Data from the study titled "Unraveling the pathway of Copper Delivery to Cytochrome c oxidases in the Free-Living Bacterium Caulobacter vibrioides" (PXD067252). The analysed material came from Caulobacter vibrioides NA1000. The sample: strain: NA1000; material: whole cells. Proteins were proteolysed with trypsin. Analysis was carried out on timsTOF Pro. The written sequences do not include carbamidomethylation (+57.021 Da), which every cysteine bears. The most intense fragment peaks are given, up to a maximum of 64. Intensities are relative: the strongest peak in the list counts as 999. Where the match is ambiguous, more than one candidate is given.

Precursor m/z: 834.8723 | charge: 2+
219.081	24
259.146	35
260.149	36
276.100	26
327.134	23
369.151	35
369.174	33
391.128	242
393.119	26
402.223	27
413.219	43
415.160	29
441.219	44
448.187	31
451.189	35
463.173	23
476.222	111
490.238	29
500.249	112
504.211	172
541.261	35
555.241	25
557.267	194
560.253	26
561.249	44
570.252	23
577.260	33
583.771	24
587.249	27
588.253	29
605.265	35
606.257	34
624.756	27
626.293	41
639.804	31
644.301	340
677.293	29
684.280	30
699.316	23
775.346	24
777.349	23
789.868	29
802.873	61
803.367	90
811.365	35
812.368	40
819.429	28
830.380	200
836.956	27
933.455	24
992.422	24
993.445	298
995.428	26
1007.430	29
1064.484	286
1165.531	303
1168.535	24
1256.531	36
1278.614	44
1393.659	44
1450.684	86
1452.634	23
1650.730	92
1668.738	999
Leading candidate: M[Oxidation]AGDLTAYWSGSHEK
Match probability: 0.99
Mods: oxidation on M1 | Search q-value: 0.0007 | Source protein: Cytochrome c1 (CCNA_00507, A0A0H3C704) | Protein's organism: Caulobacter vibrioides | Precursor neutral mass: 1667.730 Da | Residues whose order the peaks leave open: M1-A2, H13-K15
Peaks accounted for:
b2 219.08
b3 276.10
SGSH internal 369.15
b4 391.13
y3 413.22
a5 476.22
y4 500.25
b5 504.21
b6-CH4SO 541.26
y5 557.27
b6-H2O 587.25
b6 605.27
y6-H2O 626.29
y11^2 639.80
y6 644.30
prec-CH4SO^2 802.87
y7-H2O 812.37
y7 830.38
y8 993.45
b9-H2O 1007.43
y9 1064.48
y10 1165.53
b12 1256.53
y11 1278.61
y12 1393.66
y13 1450.68
prec 1668.74